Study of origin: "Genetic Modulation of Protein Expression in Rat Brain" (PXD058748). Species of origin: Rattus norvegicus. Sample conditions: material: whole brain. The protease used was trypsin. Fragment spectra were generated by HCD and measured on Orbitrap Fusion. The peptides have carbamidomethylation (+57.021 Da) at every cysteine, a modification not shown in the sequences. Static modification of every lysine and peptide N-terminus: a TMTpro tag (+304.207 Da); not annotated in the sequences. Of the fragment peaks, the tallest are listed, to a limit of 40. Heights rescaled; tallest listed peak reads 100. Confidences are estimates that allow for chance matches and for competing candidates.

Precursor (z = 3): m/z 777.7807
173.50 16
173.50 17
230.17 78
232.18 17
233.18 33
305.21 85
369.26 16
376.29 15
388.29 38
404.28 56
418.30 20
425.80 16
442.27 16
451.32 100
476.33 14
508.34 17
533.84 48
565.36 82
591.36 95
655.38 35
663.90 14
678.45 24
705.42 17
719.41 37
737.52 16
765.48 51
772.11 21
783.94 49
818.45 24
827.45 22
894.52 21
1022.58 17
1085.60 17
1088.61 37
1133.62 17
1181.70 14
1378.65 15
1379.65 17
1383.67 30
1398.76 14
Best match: KITDDQQESLNK (confidence 99%)
Mods: only the fixed ones | Chemical formula: C82[13C]21H174N20[15N]6O33 | Precursor error: -2.6 ppm | Matched intensity: 62% | Bonds covered: 11 of 11 | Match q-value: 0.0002 | Residues the ladder does not order: none
Interpreted peaks:
173.50 16 n/a
173.50 17 n/a
230.17 78 n/a
232.18 17 n/a
233.18 33 n/a
305.21 85 cleaved tag
369.26 16 b1^2+
376.29 15 n/a
388.29 38 n/a
404.28 56 n/a
418.30 20 n/a
425.80 16 b2^2+
442.27 16 n/a
451.32 100 y1
476.33 14 b3^2+
508.34 17 n/a
533.84 48 b4^2+
565.36 82 y2
591.36 95 b5^2+
655.38 35 b6^2+
663.90 14 n/a
678.45 24 y3
705.42 17 n/a
719.41 37 b7^2+
737.52 16 b1
765.48 51 y4
772.11 21 p-NH3^3+
783.94 49 b8^2+
818.45 24 b9-H2O^2+
827.45 22 b9^2+
894.52 21 y5
1022.58 17 y6
1085.60 17 n/a
1088.61 37 n/a
1133.62 17 y7-NH3
1181.70 14 b5
1378.65 15 n/a
1379.65 17 n/a
1383.67 30 n/a
1398.76 14 n/a